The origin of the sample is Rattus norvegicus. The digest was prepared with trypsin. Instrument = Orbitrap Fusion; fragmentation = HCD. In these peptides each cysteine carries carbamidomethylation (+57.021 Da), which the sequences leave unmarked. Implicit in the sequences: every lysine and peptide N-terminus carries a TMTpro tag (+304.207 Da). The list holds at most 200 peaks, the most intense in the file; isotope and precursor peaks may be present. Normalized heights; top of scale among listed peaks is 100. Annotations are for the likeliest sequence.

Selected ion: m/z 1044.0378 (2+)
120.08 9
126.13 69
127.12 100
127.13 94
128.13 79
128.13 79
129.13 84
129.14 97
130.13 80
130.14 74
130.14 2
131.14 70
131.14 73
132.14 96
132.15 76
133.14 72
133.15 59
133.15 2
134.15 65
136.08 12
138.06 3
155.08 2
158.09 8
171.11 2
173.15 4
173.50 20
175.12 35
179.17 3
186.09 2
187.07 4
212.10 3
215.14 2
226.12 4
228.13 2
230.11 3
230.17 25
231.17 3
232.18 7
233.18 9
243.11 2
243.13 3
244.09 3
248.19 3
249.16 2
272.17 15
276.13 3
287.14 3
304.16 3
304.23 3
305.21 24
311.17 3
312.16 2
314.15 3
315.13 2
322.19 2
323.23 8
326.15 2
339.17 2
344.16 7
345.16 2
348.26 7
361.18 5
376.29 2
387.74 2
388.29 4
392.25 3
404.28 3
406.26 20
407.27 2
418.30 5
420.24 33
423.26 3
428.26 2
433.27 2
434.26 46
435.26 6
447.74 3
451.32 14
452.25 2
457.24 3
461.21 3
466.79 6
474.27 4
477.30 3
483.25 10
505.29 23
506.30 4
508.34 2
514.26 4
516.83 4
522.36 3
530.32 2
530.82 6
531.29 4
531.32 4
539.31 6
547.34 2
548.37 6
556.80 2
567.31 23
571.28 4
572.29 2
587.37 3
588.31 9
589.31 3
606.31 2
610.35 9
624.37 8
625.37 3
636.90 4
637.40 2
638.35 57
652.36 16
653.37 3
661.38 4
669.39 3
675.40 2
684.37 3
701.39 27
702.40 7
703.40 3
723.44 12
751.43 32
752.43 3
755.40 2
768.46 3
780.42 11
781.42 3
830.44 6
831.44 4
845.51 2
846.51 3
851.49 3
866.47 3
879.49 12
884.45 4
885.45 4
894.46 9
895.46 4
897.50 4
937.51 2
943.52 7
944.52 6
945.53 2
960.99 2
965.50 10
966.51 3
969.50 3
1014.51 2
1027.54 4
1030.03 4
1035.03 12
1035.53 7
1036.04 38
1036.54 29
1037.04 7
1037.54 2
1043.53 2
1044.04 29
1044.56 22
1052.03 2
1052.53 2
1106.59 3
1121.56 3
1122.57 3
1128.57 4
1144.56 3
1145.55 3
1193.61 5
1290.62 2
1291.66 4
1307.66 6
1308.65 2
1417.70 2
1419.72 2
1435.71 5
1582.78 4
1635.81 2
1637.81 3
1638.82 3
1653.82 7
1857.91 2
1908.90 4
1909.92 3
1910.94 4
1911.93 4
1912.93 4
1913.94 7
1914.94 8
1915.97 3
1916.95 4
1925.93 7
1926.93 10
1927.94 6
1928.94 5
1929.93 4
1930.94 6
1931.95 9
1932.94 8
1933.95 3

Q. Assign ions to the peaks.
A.
127.12  reporter ion
129.14  reporter ion
132.14  reporter ion
127.13  reporter ion
129.13  reporter ion
130.13  reporter ion
128.13  reporter ion
128.13  reporter ion
132.15  reporter ion
130.14  reporter ion
131.14  reporter ion
133.14  reporter ion
131.14  reporter ion
126.13  reporter ion
134.15  reporter ion
133.15  reporter ion
175.12  y1
1044.04  parent^2
701.39  y7
305.21  whole tag
406.26  b1
1035.03  parent-H2O^2
136.08  imm Y
120.08  imm F
588.31  y6
158.09  y1-NH3
1035.53  parent-H2O^2+i
943.52  y9
344.16  y3-NH3
702.40  y7+i
830.44  y8
944.52  y9+i
361.18  y3
571.28  y6-NH3
531.29  y5
1291.66  y12
474.27  y4
514.26  y5-NH3
831.44  y8+i
1144.56  b7
314.15  internal-QNA
1145.55  b7+i
1106.59  y10
287.14  y2-NH3
684.37  y7-NH3
457.24  y4-NH3
703.40  y7+2i
589.31  y6+i
304.16  y2
461.21  internal-FQNA
1419.72  y13
407.27  b1+i
572.29  y6-NH3+i
345.16  y3-NH3+i
130.14  reporter ion
228.13  internal-LGG
133.15  reporter ion
945.53  y9+2i

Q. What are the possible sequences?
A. TDFQNAYIELGGLGER
Probability: 99%